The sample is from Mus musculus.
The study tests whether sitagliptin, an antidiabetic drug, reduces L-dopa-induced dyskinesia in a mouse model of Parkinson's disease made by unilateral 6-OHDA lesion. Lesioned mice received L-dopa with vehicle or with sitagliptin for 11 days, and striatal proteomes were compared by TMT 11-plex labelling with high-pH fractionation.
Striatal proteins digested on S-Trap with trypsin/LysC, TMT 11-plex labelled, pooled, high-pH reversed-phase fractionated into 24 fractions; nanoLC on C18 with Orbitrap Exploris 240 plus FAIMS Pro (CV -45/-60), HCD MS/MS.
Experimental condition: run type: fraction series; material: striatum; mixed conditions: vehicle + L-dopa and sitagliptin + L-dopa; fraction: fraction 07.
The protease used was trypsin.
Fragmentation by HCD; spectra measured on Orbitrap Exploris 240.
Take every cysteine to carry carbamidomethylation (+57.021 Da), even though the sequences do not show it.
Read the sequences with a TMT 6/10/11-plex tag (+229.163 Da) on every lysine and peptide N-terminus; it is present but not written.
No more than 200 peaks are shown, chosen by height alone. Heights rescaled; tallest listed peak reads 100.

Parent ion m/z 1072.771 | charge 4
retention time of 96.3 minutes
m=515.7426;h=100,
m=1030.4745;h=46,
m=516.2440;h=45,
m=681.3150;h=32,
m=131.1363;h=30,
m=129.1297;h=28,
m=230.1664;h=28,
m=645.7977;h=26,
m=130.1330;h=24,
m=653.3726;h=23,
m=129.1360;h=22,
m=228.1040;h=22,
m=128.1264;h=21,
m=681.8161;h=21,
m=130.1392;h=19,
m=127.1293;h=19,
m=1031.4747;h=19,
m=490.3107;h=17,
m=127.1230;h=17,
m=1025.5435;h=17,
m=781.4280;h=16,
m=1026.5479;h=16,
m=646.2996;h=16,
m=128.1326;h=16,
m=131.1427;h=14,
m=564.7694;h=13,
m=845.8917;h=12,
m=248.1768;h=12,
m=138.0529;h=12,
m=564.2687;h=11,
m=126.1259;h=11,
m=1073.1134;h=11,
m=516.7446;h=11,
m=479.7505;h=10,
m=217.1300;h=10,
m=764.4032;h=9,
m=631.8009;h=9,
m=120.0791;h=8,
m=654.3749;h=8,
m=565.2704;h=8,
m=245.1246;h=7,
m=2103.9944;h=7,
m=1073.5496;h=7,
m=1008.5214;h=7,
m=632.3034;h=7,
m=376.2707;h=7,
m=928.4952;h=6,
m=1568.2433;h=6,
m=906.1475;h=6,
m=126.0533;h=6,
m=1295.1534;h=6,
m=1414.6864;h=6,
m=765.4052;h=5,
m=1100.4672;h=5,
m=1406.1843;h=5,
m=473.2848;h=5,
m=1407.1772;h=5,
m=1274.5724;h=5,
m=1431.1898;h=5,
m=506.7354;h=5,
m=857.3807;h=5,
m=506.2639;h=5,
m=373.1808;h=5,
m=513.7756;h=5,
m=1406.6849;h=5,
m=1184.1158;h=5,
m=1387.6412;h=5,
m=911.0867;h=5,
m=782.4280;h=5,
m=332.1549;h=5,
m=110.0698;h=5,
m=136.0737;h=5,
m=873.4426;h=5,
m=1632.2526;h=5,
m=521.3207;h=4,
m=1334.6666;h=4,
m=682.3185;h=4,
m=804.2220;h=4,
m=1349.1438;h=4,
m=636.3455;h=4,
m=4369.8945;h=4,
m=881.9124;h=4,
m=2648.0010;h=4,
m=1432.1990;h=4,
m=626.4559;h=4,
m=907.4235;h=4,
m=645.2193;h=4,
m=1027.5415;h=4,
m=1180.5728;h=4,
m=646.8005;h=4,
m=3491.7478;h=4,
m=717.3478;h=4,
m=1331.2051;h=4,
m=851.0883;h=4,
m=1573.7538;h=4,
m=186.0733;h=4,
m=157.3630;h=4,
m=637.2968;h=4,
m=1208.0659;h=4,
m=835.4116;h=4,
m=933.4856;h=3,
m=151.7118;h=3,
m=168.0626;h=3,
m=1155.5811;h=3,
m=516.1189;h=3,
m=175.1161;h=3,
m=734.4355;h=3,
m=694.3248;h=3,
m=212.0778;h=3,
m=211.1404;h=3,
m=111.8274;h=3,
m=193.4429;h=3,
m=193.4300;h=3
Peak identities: 490.3107 y2 +KN, 653.3726 y3 +Y, 781.4280 y4 +Q, 928.4952 y5 +F, 1025.5435 y6 +P, 1414.6864 y22(2+), 1030.4745 b7, 515.7426 b7(2+), 564.2687 b8(2+) +P, 645.7977 b9(2+) +Y, 681.3150 b10(2+) +A, 845.8917 b13(2+) +VTE, 835.4116 b20(3+), 1431.1898 b23(2+) +LN[+0.9840]E, 1632.2526 b27(2+), 473.2848 y2-NH3, 636.3455 y3-NH3, 764.4032 y4-NH3, 1008.5214 y6-NH3, 506.7354 b7-H2O(2+), 217.1300 internal PF-CO, 245.1246 internal PF, 332.1549 internal PYA, 373.1808 internal PFQ, 521.3207 internal YK, 645.2193 internal PSANCD, 120.0791 imm F, 136.0737 imm Y, 230.1664 intact tag, 126.1259 reporter, 127.1230 reporter, 127.1293 reporter, 128.1264 reporter, 128.1326 reporter, 129.1297 reporter, 129.1360 reporter, 130.1330 reporter, 130.1392 reporter, 131.1363 reporter, 131.1427 reporter, 516.2440 b7(2+) 13C, 516.7446 b7(2+) 13C2, 564.7694 b8(2+) 13C, 565.2704 b8(2+) 13C2, 646.2996 b9(2+) 13C, 646.8005 b9(2+) 13C2, 654.3749 y3 13C, 681.8161 b10(2+) 13C, 682.3185 b10(2+) 13C2, 765.4052 y4-NH3 13C, 782.4280 y4 13C, 1026.5479 y6 13C, 1031.4747 b7 13C
Match: RPSANCDPYAVTEAIVRTCLLN[+0.9840]ETGDEPFQYKN
Assignment confidence: weak
Next best: RPSANCDPYAVTEAIVR[+0.9840]TCLLNETGDEPFQYKN - very weak
The doubt is over which residue is modified.
Measured neutral mass: 4287.055 Da